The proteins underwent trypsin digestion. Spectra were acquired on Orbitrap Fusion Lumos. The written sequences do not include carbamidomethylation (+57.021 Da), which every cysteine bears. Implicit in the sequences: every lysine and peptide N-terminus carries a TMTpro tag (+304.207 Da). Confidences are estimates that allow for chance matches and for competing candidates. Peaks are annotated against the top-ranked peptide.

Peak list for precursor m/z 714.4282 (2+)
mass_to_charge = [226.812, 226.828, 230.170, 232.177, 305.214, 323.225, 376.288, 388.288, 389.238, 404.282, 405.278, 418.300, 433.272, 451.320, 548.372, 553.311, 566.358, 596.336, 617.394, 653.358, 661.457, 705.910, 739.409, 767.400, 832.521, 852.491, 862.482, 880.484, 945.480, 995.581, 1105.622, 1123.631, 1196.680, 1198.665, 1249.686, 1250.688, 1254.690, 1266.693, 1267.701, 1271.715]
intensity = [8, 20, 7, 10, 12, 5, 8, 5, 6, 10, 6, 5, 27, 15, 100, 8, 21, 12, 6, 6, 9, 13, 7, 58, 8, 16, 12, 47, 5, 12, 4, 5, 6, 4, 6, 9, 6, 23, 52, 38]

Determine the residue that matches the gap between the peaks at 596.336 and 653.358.
A residue mass of 57.021, that of glycine (G), matches the observed gap of 57.022.

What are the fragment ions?
305.214 tag ion | 405.278 a1 | 433.272 b1 | 451.320 y1 | 548.372 y2 | 596.336 b2 | 653.358 b3 | 661.457 y3 | 705.910 p-NH3 2+ | 739.409 a4 | 767.400 b4 | 832.521 y5 | 852.491 a5 | 880.484 b5 | 995.581 y6

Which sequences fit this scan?
QYGNIPK
Chance of being right: 99%

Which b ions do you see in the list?
b1, b2, b3, b4 and b5.

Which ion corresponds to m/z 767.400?
The ion observed at m/z 767.400 is b4. It represents the first 4 residues (QYGN), charge 1+.